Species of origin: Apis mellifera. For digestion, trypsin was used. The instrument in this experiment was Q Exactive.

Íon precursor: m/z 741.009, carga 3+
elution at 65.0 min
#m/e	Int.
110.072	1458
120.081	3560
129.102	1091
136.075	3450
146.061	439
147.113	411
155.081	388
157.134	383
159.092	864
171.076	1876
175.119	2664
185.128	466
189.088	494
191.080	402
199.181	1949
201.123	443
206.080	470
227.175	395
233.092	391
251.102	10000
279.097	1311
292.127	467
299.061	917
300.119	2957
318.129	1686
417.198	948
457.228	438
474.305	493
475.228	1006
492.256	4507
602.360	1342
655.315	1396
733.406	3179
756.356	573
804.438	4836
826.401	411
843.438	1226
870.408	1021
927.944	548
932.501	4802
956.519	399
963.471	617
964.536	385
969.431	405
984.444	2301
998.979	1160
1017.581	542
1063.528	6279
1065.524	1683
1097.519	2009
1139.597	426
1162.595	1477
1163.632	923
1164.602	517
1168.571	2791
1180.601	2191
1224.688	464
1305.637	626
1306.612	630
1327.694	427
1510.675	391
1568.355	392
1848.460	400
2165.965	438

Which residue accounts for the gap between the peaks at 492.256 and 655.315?
The observed gap, 163.059, agrees with the residue mass of tyrosine (Y), 163.063.

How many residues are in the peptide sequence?
A total of 19 residues.

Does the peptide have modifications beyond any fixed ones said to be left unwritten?
No, none.

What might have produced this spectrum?
DYSGFFAQHALNNTYPGYR
Posterior probability: 99%
Other possibilities: none

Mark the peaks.
- a2, 251.102
- y4, 492.256
- immonium F, 120.081
- immonium Y, 136.075
- y10, 1168.571
- y1, 175.119
- y8, 984.444
- y9, 1097.519
- immonium H, 110.072
- y5, 655.315
- b2, 279.097
- y7, 870.408
- y4-NH3, 475.228
- y11, 1305.637
- y6, 756.356
- internal SGF, 292.127
- internal AL, 185.128
- y14^2+, 826.401
- internal PG, 155.081
- internal AL-CO, 157.134

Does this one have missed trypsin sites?
No site was missed.

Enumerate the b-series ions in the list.
b2.

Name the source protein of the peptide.
Transcription initiation factor TFIID subunit 12 isoform X1 (725594, A0A7M7IH39), residues 299 to 317.

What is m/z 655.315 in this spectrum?
Peak at m/z 655.315, assigned y5: the last 5 residues (YPGYR), charge 1+.